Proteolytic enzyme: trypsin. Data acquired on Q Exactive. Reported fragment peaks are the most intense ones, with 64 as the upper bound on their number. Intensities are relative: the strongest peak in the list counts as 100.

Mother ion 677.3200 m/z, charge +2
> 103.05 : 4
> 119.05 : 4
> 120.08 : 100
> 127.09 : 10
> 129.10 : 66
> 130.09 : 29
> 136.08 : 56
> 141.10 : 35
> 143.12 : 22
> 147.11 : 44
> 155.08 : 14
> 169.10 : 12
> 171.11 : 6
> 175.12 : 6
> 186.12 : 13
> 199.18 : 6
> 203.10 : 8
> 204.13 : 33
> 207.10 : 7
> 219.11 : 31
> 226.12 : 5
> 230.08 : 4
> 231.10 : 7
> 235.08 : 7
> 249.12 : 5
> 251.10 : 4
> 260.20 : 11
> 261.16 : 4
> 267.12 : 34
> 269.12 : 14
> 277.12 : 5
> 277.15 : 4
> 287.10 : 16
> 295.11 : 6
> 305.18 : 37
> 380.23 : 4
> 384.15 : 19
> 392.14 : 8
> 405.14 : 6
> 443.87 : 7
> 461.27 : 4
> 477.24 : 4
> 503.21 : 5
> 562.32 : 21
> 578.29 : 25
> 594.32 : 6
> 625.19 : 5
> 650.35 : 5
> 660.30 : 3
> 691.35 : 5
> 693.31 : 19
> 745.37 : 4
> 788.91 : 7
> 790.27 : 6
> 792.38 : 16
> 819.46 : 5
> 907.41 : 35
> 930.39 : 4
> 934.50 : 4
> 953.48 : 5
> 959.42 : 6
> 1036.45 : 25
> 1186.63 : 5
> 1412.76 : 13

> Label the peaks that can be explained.
mz,ion
175.12,y1 +R
477.24,y4 +TSN
578.29,y5 +T
693.31,y6 +D
792.38,y7 +V
907.41,y8 +D
1036.45,y9 +E
171.11,b2 +GL
143.12,a2
392.14,int. FED
120.08,imm F

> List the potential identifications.
GLFEDVDTTSNR, very strong, 99%